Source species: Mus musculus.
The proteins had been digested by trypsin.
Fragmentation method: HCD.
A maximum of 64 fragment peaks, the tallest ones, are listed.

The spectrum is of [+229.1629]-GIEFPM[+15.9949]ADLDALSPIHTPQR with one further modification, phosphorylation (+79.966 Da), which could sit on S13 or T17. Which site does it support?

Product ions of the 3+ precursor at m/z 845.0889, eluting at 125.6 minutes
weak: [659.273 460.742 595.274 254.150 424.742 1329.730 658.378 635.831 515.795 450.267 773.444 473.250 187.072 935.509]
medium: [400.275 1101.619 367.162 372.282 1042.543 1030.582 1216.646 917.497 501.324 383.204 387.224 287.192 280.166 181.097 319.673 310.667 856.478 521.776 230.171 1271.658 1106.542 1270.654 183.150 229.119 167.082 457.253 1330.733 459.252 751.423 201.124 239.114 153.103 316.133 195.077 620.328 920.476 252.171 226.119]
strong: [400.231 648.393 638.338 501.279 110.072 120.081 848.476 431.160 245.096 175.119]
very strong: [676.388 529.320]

S13 carries the modification: [+229.1629]-GIEFPM[+15.9949]ADLDALS[+79.9663]PIHTPQR. S13, not T17, is consistent with y4 at 501.279, y5 at 638.338 and y7 at 848.476.

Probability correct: 0.99
Fragment assignments: immonium H 110.072 | immonium F 120.081 | y1 175.119 | int(AD) 187.072 | int(DL-CO) 201.124 | int(PQ) 226.119 | int(DL) 229.119 | intact tag 230.171 | int(HT) 239.114 | int(PM[+15.9949]) 245.096 | b1 287.192 | y5-H2O++ 310.667 | int(PM[+15.9949]A) 316.133 | y5++ 319.673 | a2 372.282 | y3-NH3 383.204 | y3 400.231 | b2 400.275 | y7++ 424.742 | int(PM[+15.9949]AD) 431.160 | y8-H3PO4++ 459.252 | y4 501.279 | a3 501.324 | y9-H3PO4++ 515.795 | b3 529.320 | y5-H2O 620.328 | y5 638.338 | a4 648.393 | b4-H2O 658.378 | int(PM[+15.9949]ADLD) 659.273 | b4 676.388 | y6 751.423 | b5 773.444 | y7 848.476 | b6-CH4SO 856.478 | y8-H3PO4 917.497 | b6 920.476 | y9-H3PO4 1030.582 | b8-CH4SO 1042.543 | y10-H3PO4 1101.619 | b8 1106.542 | y11-H3PO4 1216.646 | b10-CH4SO 1270.654 | b10-CH4SO 13C 1271.658 | y12-H3PO4 1329.730 | y12-H3PO4 13C 1330.733